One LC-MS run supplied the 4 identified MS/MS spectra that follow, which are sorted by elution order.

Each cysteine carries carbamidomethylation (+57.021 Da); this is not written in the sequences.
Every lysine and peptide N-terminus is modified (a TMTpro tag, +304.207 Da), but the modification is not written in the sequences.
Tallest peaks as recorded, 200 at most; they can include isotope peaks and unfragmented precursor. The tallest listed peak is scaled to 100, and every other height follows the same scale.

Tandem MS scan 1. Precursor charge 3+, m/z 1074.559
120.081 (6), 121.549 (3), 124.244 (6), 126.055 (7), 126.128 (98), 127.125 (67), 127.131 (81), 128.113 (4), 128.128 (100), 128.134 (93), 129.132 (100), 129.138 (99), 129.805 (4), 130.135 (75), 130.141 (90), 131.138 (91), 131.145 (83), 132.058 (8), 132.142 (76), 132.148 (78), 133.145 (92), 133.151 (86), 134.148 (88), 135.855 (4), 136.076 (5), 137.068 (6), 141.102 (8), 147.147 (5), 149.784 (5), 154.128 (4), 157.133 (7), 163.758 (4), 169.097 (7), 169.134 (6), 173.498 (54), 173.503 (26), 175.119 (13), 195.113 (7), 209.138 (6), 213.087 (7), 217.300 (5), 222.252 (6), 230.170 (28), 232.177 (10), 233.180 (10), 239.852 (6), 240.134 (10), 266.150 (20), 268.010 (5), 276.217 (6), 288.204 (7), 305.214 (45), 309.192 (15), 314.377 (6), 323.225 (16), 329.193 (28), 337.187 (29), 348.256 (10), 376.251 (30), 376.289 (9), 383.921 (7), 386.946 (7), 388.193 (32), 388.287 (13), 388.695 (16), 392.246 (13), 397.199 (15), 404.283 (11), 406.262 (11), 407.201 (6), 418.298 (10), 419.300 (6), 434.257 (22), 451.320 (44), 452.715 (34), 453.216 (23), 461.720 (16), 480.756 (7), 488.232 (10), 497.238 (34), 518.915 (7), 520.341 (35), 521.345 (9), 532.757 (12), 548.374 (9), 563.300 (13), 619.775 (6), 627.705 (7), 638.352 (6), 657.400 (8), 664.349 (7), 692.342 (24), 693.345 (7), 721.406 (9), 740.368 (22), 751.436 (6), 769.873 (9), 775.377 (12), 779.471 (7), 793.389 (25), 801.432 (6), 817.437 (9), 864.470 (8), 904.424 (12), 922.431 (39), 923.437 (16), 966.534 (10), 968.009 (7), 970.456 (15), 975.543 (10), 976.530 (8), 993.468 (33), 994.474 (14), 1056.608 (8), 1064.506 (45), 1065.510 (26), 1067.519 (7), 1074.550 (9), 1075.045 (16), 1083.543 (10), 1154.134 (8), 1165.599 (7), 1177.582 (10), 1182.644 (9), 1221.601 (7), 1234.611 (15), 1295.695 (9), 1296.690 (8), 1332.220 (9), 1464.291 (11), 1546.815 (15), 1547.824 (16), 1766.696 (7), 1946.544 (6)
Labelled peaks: y1 = 451.320 | b6 = 922.431 | b7 = 993.468 | b8 = 1064.506 | b9 = 1177.582 | b6-H2O = 904.424 | imm(Y) = 136.076 | intact tag = 305.214 | reporter ion = 126.128 | reporter ion = 127.125 | reporter ion = 127.131 | reporter ion = 128.128 | reporter ion = 128.134 | reporter ion = 129.132 | reporter ion = 129.138 | reporter ion = 130.135 | reporter ion = 130.141 | reporter ion = 131.138 | reporter ion = 131.145 | reporter ion = 132.142 | reporter ion = 132.148 | reporter ion = 133.145 | reporter ion = 133.151 | reporter ion = 134.148 | b6 isotope = 923.437 | b7 isotope = 994.474 | b8 isotope = 1065.510
Peptide candidates: {"CEGGVDAALQYAKDM[Oxidation]ARYM[Oxidation]K": "good"}
Elemental formula: C120[13C]21H228N30[15N]6O42S3 | Matched intensity: 58% | Stretches of unproven order: C1-D6, Q10-M19

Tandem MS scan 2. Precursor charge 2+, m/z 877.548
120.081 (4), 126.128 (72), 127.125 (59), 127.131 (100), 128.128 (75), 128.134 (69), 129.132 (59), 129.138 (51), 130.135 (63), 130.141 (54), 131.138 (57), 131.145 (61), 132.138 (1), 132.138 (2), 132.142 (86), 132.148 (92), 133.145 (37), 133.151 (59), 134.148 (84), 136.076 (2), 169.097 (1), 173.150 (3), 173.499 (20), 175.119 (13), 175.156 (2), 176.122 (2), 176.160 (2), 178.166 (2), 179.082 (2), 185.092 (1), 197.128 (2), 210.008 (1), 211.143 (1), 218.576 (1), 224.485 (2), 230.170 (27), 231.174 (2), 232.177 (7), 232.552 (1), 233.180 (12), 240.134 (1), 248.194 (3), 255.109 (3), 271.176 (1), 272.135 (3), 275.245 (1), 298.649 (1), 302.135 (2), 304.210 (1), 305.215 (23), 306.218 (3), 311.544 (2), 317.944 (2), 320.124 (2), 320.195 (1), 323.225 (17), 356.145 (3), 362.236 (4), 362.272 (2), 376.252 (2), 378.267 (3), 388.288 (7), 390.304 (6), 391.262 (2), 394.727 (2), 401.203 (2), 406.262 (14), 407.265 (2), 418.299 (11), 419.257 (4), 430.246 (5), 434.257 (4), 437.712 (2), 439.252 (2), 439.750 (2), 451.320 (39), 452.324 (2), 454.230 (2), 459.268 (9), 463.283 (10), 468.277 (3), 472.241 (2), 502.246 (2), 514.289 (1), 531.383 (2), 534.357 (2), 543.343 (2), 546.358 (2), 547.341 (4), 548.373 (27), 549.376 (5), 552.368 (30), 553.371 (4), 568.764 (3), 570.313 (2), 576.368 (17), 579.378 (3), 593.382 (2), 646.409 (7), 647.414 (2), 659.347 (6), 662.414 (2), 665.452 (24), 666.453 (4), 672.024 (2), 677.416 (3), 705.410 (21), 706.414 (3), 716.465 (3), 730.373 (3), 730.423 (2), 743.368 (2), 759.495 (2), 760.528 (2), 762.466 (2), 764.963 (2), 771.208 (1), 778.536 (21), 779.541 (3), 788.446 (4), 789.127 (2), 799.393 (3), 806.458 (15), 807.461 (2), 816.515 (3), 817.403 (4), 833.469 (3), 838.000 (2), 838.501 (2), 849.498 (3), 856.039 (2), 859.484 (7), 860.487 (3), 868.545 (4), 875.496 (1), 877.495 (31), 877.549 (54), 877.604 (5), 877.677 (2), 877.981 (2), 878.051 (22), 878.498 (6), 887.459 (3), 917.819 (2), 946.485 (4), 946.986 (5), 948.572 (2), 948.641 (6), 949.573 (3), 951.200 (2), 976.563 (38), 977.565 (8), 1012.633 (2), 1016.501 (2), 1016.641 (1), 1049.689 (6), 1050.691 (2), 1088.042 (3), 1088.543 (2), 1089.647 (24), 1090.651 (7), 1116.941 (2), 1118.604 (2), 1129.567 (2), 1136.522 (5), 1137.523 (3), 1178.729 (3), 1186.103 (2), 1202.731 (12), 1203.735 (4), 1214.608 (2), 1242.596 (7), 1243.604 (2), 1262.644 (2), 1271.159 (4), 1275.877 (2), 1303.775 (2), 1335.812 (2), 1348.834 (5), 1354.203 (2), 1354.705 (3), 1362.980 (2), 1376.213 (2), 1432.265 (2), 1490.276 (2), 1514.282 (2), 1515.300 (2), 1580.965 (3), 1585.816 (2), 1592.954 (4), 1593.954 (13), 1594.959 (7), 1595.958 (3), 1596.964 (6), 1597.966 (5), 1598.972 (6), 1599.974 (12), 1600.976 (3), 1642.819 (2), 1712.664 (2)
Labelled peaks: y1 = 451.320 | y2 = 552.368 | y3 = 665.452 | y4 = 778.536 | y6 = 948.641 | y7 = 1049.689 | y8 = 1178.729 | y9²⁺ = 646.409 | y10 = 1348.834 | b1 = 406.262 | b2 = 463.283 | b3 = 576.368 | b4 = 705.410 | b5 = 806.458 | b7 = 976.563 | b8 = 1089.647 | b9 = 1202.731 | b10 = 1303.775 | y2-H2O = 534.357 | y4-H2O = 760.528 | b5-H2O = 788.446 | b6-H2O = 859.484 | a1 = 378.267 | a3 = 548.373 | a4 = 677.416 | a7 = 948.572 | precursor-H2O²⁺ = 868.545 | precursor²⁺ = 877.549 | internal ETA = 302.135 | internal GLET = 401.203 | intact tag = 305.215 | reporter ion = 126.128 | reporter ion = 127.125 | reporter ion = 127.131 | reporter ion = 128.128 | reporter ion = 128.134 | reporter ion = 129.132 | reporter ion = 129.138 | reporter ion = 130.135 | reporter ion = 130.141 | reporter ion = 131.138 | reporter ion = 131.145 | reporter ion = 132.138 | reporter ion = 132.138 | reporter ion = 132.142 | reporter ion = 132.148 | reporter ion = 133.145 | reporter ion = 133.151 | reporter ion = 134.148 | intact tag isotope = 306.218 | b1 isotope = 407.265 | y1 isotope = 452.324 | a3 isotope = 549.376 | y2 isotope = 553.371 | y3 isotope = 666.453 | b4 isotope = 706.414 | y4 isotope = 779.541 | b5 isotope = 807.461 | b6-H2O isotope = 860.487 | a7 isotope = 949.573 | b7 isotope = 977.565 | y7 isotope = 1050.691 | b8 isotope = 1090.651 | b9 isotope = 1203.735
Peptide candidates: {"TGLETAVLLTK": "firm"}
Elemental formula: C67[13C]14H142N14[15N]4O23 | Matched intensity: 75% | Stretches of unproven order: A6-V7

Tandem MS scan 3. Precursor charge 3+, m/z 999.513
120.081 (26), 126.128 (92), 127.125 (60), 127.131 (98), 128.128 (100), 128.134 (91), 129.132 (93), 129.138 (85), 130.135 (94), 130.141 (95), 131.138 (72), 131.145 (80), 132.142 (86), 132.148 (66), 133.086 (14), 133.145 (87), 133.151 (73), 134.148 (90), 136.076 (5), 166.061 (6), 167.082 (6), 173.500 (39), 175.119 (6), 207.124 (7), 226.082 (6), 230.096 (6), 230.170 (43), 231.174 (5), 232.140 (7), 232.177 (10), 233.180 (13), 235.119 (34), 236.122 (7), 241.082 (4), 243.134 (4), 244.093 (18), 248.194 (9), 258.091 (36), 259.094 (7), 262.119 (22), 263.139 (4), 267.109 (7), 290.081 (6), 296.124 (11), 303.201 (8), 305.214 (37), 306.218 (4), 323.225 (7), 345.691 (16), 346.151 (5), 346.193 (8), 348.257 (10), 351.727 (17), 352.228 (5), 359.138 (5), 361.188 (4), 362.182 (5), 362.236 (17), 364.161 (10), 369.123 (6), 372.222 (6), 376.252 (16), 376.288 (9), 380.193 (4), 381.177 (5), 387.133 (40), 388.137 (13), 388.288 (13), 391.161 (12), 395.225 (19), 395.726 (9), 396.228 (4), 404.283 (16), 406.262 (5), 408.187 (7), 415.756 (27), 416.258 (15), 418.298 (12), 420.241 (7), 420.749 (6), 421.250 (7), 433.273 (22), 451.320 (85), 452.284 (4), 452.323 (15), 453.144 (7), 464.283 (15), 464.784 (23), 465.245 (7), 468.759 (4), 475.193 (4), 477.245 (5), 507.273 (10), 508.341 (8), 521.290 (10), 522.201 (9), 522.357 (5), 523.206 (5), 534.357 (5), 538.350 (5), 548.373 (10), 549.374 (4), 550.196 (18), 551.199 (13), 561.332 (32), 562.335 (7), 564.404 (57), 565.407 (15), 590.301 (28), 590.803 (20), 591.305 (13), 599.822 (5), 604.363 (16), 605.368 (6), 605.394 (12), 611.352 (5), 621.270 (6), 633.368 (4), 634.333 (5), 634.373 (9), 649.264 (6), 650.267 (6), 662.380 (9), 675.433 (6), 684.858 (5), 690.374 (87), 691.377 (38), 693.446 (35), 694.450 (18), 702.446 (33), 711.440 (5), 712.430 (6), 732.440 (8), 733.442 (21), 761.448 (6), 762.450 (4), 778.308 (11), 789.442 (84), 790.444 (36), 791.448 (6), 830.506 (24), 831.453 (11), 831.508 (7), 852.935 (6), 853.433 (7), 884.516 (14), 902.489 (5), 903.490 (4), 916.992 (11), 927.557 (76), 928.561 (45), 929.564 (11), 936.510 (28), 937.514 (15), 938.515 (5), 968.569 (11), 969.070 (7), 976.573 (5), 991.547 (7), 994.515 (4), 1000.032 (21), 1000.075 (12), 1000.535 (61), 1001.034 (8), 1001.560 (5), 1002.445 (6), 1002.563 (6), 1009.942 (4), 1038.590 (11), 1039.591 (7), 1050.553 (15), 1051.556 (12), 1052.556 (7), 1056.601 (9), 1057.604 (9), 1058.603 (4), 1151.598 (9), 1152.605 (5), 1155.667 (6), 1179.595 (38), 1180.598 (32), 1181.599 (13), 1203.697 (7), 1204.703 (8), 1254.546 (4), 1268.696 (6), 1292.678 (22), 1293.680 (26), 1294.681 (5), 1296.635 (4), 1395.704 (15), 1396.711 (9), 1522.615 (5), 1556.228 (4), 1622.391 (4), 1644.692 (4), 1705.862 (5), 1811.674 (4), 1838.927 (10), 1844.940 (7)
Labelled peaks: y1 = 451.320 | y2 = 564.404 | y3 = 693.446 | y4 = 830.506 | y4²⁺ = 415.756 | y5 = 927.557 | y5²⁺ = 464.283 | y6 = 1056.601 | y7 = 1155.667 | y11²⁺ = 852.935 | b1 = 362.236 | b2 = 433.273 | b3 = 561.332 | b4 = 690.374 | b5 = 789.442 | b6 = 936.510 | b7 = 1050.553 | b8 = 1179.595 | b9 = 1292.678 | y3-H2O = 675.433 | y6-H2O = 1038.590 | a4 = 662.380 | a5 = 761.448 | a8 = 1151.598 | internal PH-CO = 207.124 | internal NE-H2O = 226.082 | internal PC-CO = 230.096 | internal PH = 235.119 | internal EL = 243.134 | internal NE = 244.093 | internal PC = 258.091 | internal FN = 262.119 | internal YV = 263.139 | internal HE = 267.109 | internal CE = 290.081 | internal EPH-H2O = 346.151 | internal VFN = 361.188 | internal HEL-H2O = 362.182 | internal EPH = 364.161 | internal PCE-H2O = 369.123 | internal HEL = 380.193 | internal PCE = 387.133 | internal FNE = 391.161 | internal CEY = 453.144 | internal PHEL = 477.245 | internal PCEY = 550.196 | internal PCEYV = 649.264 | internal PCEYVE = 778.308 | imm(F) = 120.081 | imm(Y) = 136.076 | intact tag = 305.214 | reporter ion = 126.128 | reporter ion = 127.125 | reporter ion = 127.131 | reporter ion = 128.128 | reporter ion = 128.134 | reporter ion = 129.132 | reporter ion = 129.138 | reporter ion = 130.135 | reporter ion = 130.141 | reporter ion = 131.138 | reporter ion = 131.145 | reporter ion = 132.142 | reporter ion = 132.148 | reporter ion = 133.145 | reporter ion = 133.151 | reporter ion = 134.148 | internal PH isotope = 236.122 | internal PC isotope = 259.094 | intact tag isotope = 306.218 | internal PCE isotope = 388.137 | y4²⁺ isotope = 416.258 | y1 isotope = 452.323 | internal PCEY isotope = 551.199 | b3 isotope = 562.335 | y2 isotope = 565.407 | b4 isotope = 691.377 | y3 isotope = 694.450 | a5 isotope = 762.450 | b5 isotope = 790.444 | b5 2nd isotope = 791.448 | y4 isotope = 831.508 | y11²⁺ isotope = 853.433 | y5 isotope = 928.561 | y5 2nd isotope = 929.564 | b6 isotope = 937.514 | b6 2nd isotope = 938.515 | y6-H2O isotope = 1039.591 | b7 isotope = 1051.556 | b7 2nd isotope = 1052.556 | y6 isotope = 1057.604 | y6 2nd isotope = 1058.603 | a8 isotope = 1152.605 | b8 isotope = 1180.598 | b8 2nd isotope = 1181.599 | b9 isotope = 1293.680 | b9 2nd isotope = 1294.681
Peptide candidates: {"GAQEVFNELPCEYVEPHELK": "firm"}
Elemental formula: C122[13C]14H208N28[15N]4O41S | Matched intensity: 74% | Stretches of unproven order: P10-Y13

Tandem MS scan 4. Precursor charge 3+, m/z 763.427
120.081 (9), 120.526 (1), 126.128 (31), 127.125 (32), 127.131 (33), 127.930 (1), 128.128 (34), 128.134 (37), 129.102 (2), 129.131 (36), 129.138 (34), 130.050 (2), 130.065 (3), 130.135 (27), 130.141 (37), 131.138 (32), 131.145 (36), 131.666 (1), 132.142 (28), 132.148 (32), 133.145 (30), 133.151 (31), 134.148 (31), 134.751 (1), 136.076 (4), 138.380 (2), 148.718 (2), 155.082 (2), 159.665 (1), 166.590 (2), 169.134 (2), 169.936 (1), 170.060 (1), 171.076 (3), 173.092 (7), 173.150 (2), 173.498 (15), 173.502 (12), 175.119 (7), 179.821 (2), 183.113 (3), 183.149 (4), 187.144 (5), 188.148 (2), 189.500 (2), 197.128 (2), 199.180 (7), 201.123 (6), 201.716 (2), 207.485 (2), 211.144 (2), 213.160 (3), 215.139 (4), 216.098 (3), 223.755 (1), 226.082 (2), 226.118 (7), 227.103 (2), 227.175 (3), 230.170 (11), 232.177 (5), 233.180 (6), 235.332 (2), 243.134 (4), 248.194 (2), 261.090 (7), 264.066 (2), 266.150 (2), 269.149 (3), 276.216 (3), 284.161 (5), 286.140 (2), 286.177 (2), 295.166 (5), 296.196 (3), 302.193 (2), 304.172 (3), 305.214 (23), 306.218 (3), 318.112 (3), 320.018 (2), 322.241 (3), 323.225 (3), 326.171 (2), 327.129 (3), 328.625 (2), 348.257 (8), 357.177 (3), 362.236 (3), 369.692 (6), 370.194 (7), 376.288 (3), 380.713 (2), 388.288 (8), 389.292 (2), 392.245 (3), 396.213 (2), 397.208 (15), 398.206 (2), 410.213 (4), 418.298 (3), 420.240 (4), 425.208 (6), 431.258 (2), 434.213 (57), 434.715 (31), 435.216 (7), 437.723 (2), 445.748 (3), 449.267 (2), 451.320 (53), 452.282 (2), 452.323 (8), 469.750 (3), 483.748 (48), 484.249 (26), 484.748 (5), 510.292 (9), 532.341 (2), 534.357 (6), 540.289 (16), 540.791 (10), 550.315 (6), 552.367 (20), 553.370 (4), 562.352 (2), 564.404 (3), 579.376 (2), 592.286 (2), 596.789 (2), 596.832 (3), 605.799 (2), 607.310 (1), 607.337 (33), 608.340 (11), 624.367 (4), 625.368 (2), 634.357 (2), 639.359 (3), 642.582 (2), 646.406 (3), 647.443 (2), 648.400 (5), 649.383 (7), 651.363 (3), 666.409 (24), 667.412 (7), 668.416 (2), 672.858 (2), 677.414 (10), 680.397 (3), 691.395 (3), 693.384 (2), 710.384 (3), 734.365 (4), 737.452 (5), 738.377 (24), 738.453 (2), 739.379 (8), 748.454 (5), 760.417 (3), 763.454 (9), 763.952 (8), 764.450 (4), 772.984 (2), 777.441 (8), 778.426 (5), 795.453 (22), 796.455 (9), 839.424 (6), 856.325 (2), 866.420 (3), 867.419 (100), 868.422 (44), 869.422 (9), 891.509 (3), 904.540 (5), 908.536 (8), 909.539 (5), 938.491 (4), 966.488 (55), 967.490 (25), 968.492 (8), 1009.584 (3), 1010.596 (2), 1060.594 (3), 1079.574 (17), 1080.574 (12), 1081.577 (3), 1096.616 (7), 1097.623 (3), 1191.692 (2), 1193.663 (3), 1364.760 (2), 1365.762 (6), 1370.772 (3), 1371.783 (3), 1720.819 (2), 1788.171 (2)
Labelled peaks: y1 = 451.320 | y2 = 552.367 | y3 = 666.409 | y4 = 795.453 | y5 = 908.536 | y6 = 1009.584 | y7 = 1096.616 | b1 = 362.236 | b2 = 449.267 | b3 = 550.315 | b4 = 607.337 | b5 = 738.377 | b6 = 867.419 | b7 = 966.488 | b8 = 1079.574 | y2-H2O = 534.357 | y3-H2O = 648.400 | y3-NH3 = 649.383 | y4-H2O = 777.441 | y4-NH3 = 778.426 | y5-NH3 = 891.509 | y8-H2O = 1191.692 | b2-H2O = 431.258 | a5 = 710.384 | a6 = 839.424 | a7 = 938.491 | internal LS-H2O = 183.113 | internal TL-CO = 187.144 | internal TL-H2O = 197.128 | internal LL-CO = 199.180 | internal LS = 201.123 | internal VL = 213.160 | internal TL = 215.139 | internal NT = 216.098 | internal LL = 227.175 | internal LE = 243.134 | internal ME = 261.090 | internal GME = 318.112 | internal LEN = 357.177 | intact tag = 305.214 | reporter ion = 126.128 | reporter ion = 127.125 | reporter ion = 127.131 | reporter ion = 128.128 | reporter ion = 128.134 | reporter ion = 129.131 | reporter ion = 129.138 | reporter ion = 130.135 | reporter ion = 130.141 | reporter ion = 131.138 | reporter ion = 131.145 | reporter ion = 132.142 | reporter ion = 132.148 | reporter ion = 133.145 | reporter ion = 133.151 | reporter ion = 134.148 | intact tag isotope = 306.218 | y1 isotope = 452.323 | y2 isotope = 553.370 | b4 isotope = 608.340 | y3 isotope = 667.412 | y3 2nd isotope = 668.416 | b5 isotope = 739.379 | y4 isotope = 796.455 | b6 isotope = 868.422 | b6 2nd isotope = 869.422 | y5 isotope = 909.539 | b7 isotope = 967.490 | b7 2nd isotope = 968.492 | y6 isotope = 1010.596 | b8 isotope = 1080.574 | b8 2nd isotope = 1081.577 | y7 isotope = 1097.623
Peptide candidates: {"GSTGMEVLLSTLENTK": "firm"}
Elemental formula: C86[13C]14H172N20[15N]4O33S | Matched intensity: 66% | Stretches of unproven order: none

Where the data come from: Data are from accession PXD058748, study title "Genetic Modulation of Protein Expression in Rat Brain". Sample species: Rattus norvegicus. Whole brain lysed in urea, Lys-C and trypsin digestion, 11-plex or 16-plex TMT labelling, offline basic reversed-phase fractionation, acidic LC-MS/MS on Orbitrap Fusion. Recorded for this sample: material: whole brain. Digest: trypsin. Instrument: Orbitrap Fusion, HCD.